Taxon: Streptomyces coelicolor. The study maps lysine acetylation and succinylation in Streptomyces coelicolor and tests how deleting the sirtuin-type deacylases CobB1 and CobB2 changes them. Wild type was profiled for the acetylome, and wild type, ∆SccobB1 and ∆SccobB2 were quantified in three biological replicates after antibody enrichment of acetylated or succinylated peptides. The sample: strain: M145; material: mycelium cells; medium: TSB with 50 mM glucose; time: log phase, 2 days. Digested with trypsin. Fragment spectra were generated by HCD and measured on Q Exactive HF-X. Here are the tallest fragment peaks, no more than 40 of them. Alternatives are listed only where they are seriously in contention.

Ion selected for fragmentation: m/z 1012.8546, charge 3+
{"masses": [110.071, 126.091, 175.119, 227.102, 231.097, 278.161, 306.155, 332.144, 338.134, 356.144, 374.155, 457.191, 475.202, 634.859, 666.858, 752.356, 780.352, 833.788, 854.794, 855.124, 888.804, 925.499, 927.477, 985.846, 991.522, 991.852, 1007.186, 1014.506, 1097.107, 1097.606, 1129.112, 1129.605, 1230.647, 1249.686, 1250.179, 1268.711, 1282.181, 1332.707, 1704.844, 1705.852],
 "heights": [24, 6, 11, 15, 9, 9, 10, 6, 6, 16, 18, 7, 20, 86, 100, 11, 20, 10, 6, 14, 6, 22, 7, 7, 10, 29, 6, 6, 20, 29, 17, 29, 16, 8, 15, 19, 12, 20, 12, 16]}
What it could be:
- (ac)-TTETPAHPTTK(ac)NLLDPGFELTLRPM(ox)R (confidence 55%)
Precursor neutral mass: 3035.542 Da
Interpreted peaks: immonium H (110.071) | immonium K(ac)-NH3 (126.091) | y1+ (175.119) | b2-H2O+ (227.102) | int. TE (231.097) | int. PAH (306.155) | int. TET (332.144) | b3-H2O+ (356.144) | b3+ (374.155) | b4-H2O+ (457.191) | b4+ (475.202) | y11-CH4SO++ (634.859) | y11++ (666.858) | a7+ (752.356) | b7+ (780.352) | p-CH4SO+++ (991.522) | p-CH4SO+++ iso1 (991.852) | p-NH3+++ (1007.186) | y19-CH4SO++ (1097.107) | y19-CH4SO++ iso1 (1097.606) | y19++ (1129.112) | y19++ iso1 (1129.605) | y11-CH4SO+ (1268.711) | y11+ (1332.707) | b15+ (1704.844) | b15+ iso1 (1705.852)